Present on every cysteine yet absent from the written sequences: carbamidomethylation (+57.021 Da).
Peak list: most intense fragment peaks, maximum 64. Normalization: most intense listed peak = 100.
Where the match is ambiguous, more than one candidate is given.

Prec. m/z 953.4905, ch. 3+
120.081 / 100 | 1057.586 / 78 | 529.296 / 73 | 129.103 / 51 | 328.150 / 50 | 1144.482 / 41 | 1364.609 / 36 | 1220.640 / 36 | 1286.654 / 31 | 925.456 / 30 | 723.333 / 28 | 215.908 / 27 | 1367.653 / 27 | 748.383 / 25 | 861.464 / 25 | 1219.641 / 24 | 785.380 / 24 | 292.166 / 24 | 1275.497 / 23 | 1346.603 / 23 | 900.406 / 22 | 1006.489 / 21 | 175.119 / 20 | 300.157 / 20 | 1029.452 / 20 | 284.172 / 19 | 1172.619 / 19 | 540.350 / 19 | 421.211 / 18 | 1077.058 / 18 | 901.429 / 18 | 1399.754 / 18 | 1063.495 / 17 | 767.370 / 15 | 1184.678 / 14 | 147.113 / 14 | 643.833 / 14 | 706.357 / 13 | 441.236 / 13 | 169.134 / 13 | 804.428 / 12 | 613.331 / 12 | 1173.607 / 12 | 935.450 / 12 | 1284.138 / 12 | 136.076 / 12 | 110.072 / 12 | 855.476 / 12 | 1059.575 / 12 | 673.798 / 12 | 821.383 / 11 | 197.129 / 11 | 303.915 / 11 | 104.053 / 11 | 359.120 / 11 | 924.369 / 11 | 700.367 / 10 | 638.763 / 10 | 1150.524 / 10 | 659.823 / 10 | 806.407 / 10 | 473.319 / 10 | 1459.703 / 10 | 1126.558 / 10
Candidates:
1. YKEWVDQNSPVLLNDPVLCDVAKR 99%
Modified residues: only the fixed ones
Error: +2.2 ppm
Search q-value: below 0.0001
From protein: Aldo-keto reductase family 1, member C12 (Akr1c12, Q91X42)
Protein positions: 224-247
Measured neutral mass: 2857.450 Da
Order not shown by the fragments: Y1-K2, W4-V5, Q7-N8, P10-L12, P16-V17, C19-D20, V21-K23
Matched peaks:
| m/z | ion |
|---|---|
| 175.119 | y1 |
| 473.319 | y4 |
| 748.383 | y6 |
| 861.464 | y7 |
| 1057.586 | y9 |
| 529.296 | y9++ |
| 1172.619 | y10 |
| 1286.654 | y11 |
| 643.833 | y11++ |
| 1399.754 | y12 |
| 700.367 | y12++ |
| 1077.058 | y19++ |
| 1219.641 | y21++ |
| 1284.138 | y22++ |
| 292.166 | b2 |
| 421.211 | b3 |
| 706.357 | b5 |
| 821.383 | b6 |
| 1063.495 | b8 |
| 1150.524 | b9 |
| 1459.703 | b12 |
| 901.429 | b15++ |
| 136.076 | Imm-Y |

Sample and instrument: Taxon: Mus musculus. The sample: genotype: wild type; health: healthy. The enzyme used for digestion was trypsin. Fragment spectra were generated by HCD and measured on Q Exactive HF-X.